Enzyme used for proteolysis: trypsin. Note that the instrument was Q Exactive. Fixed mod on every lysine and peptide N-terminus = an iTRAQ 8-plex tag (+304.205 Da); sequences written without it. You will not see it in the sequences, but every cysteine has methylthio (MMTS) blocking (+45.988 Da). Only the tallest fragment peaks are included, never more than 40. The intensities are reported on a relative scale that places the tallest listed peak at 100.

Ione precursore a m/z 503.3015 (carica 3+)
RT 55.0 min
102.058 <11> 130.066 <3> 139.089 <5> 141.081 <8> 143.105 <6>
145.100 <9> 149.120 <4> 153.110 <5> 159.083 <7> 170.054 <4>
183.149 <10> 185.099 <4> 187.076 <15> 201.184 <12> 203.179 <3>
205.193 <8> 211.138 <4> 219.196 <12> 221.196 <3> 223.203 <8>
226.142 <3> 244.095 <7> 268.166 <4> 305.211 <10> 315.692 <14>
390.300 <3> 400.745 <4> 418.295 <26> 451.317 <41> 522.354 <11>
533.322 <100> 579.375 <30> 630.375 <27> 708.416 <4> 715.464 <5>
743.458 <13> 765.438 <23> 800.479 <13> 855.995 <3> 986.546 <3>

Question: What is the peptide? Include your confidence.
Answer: LDPLGEGAK
Estimated probability: 95%

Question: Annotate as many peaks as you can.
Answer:
  268.166 int(PLG)
  305.211 tag ion
  390.300 a1
  418.295 b1
  451.317 y1
  522.354 y2
  533.322 b2
  579.375 y3
  630.375 b3
  708.416 y4
  715.464 a4
  743.458 b4
  765.438 y5
  800.479 b5
  986.546 b7

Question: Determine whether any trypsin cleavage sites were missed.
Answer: Zero missed sites.

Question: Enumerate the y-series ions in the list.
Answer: y1, y2, y3, y4 and y5.

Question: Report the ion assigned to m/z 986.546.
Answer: m/z 986.546 is assigned as b7, that is, the first 7 residues (LDPLGEG), charge 1+.